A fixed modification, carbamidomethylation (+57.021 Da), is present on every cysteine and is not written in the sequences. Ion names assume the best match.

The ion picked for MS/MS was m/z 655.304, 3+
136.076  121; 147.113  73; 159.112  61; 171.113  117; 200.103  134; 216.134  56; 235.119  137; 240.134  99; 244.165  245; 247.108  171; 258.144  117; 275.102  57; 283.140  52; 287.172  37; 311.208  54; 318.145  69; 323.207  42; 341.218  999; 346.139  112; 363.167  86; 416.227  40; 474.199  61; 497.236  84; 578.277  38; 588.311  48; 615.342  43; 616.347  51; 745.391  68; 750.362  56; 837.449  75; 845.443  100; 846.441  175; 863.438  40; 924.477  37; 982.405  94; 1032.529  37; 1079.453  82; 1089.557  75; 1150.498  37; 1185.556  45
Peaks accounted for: y1 = 147.113 | y2 = 244.165 | y3 = 341.218 | y3^2 = 171.113 | y8 = 837.449 | y9 = 924.477 | y11 = 1185.556 | b2 = 275.102 | b3 = 346.139 | b4 = 474.199 | y3-18 = 323.207 | a2 = 247.108 | a3 = 318.145 | internal AQ = 200.103 | internal PH = 235.119 | internal PGQ = 283.140 | internal YAQ = 363.167 | internal PGQVD = 497.236 | Y immonium = 136.076
Putative peptide: (-17.03)-QYAQAPHTCSPGQVDPPK
Reliability: 0.99
Modified residues: cyclisation to pyroglutamate on the N-terminus; Elemental formula: C85H126N24O28S; Theoretical neutral mass: 1962.8894 Da; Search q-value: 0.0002; Source protein: Retinal-specific phospholipid-transporting ATPase ABCA4 (Abca4, O35600); Organism: Mus musculus; Stretches of unproven order: Q1-Y2, A5-H7, T8-C9, P11-D15

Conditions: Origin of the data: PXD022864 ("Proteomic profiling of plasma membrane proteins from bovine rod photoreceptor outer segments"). Organisms in this study: Bos taurus and Mus musculus. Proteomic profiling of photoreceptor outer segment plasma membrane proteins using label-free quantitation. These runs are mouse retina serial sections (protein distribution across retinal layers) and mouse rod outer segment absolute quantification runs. Proteolysis: trypsin. Run on Q Exactive HF, fragmented with HCD.